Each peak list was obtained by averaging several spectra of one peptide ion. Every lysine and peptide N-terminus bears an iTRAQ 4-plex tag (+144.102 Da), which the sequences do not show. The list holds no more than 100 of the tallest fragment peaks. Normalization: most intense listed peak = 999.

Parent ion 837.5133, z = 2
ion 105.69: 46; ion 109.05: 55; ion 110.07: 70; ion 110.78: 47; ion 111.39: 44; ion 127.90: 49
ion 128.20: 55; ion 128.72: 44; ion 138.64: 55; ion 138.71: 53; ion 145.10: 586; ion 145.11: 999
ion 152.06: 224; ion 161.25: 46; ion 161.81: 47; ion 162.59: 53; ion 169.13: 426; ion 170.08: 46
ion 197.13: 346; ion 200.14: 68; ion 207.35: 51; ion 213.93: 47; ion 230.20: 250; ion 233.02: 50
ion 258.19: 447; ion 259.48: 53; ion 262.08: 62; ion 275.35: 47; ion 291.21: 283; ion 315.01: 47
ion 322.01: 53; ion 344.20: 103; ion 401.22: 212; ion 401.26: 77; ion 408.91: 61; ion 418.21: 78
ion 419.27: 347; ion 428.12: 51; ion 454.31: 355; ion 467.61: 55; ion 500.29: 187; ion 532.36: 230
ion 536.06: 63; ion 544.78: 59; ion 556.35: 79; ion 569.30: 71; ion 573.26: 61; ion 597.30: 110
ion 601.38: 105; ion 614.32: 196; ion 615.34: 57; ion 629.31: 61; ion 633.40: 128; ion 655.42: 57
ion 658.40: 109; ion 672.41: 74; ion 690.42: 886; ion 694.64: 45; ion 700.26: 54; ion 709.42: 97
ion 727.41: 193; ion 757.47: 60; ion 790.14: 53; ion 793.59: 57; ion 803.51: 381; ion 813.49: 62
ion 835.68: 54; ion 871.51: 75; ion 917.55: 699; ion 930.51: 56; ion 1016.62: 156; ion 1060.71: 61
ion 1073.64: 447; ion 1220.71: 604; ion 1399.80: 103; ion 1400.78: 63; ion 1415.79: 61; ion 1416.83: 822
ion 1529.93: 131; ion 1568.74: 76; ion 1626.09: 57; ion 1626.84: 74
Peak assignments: y1 +K 291.21, y2 +Q 419.27, y3 +I 532.36, y4 +T 633.40, y5 +G 690.42, y6 +I 803.51, y7 +N 917.55, y8 +V 1016.62, y9 +G 1073.64, y10 +F 1220.71, y12 +PV 1416.83, b1 +I 258.19, b3 +PV 454.31, b4 +F 601.38, b5 +G 658.40, b6 +V 757.47, b7 +N 871.51, y2-18 401.26, y5-18 672.41, y12-17 1399.80, a1 230.20, int PV-28 169.13, int PV 197.13, int PVF 344.20, int PVFG 401.22, int FGVN 418.21, int PVFGV 500.29, int PVFGVN 614.32, whole tag 145.11, y12-17 iso1 1400.78
Matches:
1) IPVFGVNIGTIQK, 99%
Elemental formula: C73[13C]6H132N18[15N]2O19 | Matched intensity: 70% | Stretches of unproven order: P2-V3

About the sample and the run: The biological material was derived from Plasmodium falciparum. Fragmentation type: HCD.